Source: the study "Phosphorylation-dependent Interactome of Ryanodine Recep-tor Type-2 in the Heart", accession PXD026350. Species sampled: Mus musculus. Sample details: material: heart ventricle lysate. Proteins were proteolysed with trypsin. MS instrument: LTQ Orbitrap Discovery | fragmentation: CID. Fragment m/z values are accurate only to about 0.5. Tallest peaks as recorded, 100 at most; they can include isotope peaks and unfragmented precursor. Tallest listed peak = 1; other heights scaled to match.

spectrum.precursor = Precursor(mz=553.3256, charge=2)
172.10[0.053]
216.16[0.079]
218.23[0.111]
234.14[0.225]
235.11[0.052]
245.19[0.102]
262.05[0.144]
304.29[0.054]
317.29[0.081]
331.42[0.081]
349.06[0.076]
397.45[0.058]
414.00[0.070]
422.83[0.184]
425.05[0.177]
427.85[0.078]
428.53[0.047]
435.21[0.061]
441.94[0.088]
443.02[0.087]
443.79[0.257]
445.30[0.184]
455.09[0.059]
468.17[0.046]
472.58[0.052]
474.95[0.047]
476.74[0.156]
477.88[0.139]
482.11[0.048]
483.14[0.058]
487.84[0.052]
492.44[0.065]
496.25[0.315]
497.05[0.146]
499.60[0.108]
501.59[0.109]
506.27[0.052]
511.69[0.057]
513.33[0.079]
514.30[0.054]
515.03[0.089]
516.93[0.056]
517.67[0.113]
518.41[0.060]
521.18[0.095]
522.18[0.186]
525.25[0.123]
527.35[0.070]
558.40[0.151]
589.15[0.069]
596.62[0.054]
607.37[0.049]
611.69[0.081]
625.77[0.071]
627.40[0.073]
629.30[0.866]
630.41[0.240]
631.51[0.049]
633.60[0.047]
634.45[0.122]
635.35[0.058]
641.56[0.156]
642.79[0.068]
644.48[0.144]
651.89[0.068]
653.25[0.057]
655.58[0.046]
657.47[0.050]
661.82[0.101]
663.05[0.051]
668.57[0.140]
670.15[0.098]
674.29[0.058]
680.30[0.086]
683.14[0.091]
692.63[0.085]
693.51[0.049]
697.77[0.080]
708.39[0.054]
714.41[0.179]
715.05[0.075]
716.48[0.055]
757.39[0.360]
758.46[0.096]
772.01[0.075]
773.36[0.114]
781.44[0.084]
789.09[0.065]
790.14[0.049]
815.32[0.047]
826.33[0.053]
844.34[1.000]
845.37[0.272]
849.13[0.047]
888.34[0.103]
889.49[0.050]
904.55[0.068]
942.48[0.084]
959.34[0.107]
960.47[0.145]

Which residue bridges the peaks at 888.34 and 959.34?
The spacing comes out at 71.00. That corresponds to alanine (A), residue mass 71.04.

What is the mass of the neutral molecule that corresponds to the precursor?
Applying (m/z − 1.00728) × 2 yields 1104.637 Da.

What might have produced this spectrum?
NFSKAIQVAK (confidence 99%)

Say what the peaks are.
mz,ion
218.23,y2 +AK
317.29,y3 +V
445.30,y4 +Q
558.40,y5 +I
629.30,y6 +A
757.39,y7 +K
844.34,y8 +S
422.83,y8 2+
496.25,y9 2+ +F
262.05,b2 +NF
349.06,b3 +S
888.34,b8
959.34,b9 +A
942.48,b9-NH3
234.14,a2
630.41,y6 isotope
758.46,y7 isotope
845.37,y8 isotope
889.49,b8 isotope

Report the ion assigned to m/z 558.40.
The peak at m/z 558.40 is assigned to y5, which represents the last 5 residues (IQVAK), charge 1+.